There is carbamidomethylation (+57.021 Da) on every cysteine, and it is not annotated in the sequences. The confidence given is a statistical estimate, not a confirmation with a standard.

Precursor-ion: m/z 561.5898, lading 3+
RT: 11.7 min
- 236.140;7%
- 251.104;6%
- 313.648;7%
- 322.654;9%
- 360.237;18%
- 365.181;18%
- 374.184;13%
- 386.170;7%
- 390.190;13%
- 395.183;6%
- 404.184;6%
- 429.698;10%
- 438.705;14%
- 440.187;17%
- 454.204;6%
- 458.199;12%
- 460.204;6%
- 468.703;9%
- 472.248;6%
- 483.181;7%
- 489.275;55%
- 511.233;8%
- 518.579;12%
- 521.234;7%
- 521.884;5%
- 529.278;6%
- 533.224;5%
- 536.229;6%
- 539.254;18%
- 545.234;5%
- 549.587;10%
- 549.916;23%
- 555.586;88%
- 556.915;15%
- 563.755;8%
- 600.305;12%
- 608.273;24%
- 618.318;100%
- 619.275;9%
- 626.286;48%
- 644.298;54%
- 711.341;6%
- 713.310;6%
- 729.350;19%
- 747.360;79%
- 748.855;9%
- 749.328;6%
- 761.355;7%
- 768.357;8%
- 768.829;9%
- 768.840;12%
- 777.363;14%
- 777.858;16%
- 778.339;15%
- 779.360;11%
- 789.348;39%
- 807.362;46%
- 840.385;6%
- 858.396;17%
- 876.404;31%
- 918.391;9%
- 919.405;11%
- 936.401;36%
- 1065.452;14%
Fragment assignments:
360.237,y(3) +GRK
489.275,y(4) +E
618.318,y(5) +E
747.360,y(6) +E
374.184,y(6)²⁺
876.404,y(7) +E
438.705,y(7)²⁺
563.755,y(9)²⁺ +SY
748.855,y(12)²⁺ +DRV
777.363,y(13)²⁺ +G
518.579,y(13)³⁺
458.199,b(4)
644.298,b(6) +VS
322.654,b(6)²⁺
807.362,b(7) +Y
404.184,b(7)²⁺
936.401,b(8) +E
468.703,b(8)²⁺
1065.452,b(9) +E
533.224,b(9)²⁺
768.829,b(13)²⁺
472.248,y(4)-NH3
236.140,y(4)-H2O²⁺
600.305,y(5)-H2O
729.350,y(6)-H2O
365.181,y(6)-H2O²⁺
858.396,y(7)-H2O
429.698,y(7)-H2O²⁺
511.233,y(8)-H2O²⁺
768.357,y(13)-H2O²⁺
768.840,y(13)-NH3²⁺
440.187,b(4)-H2O
539.254,b(5)-H2O
626.286,b(6)-H2O
313.648,b(6)-H2O²⁺
789.348,b(7)-H2O
395.183,b(7)-H2O²⁺
918.391,b(8)-H2O
555.586,prec-H2O³⁺
251.104,int SY
777.858,y(13)²⁺+i
Assignment: EGDRVSYEEEEGRK (prob. 99%)
Modifications: none | Molecular formula: C68H107N21O29 | Calculated monoisotopic mass: 1681.7544 Da | Bonds covered: 11 of 13 | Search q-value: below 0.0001 | Protein: Cold shock protein CspA (cspV, A0A1G5BH31) | Protein positions: 41-54 | Neutral mass: 1681.748 Da | Residues whose order the peaks leave open: D3-R4, G12-R13

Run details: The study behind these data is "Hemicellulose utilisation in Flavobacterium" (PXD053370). The specimen is from Flavobacterium sp. F52. Experimental condition: strain: DSM2064 (UW101); material: whole cells; medium: minimal A medium with xyloglucan. The proteins had been digested by trypsin. The instrument in this experiment was Orbitrap Fusion.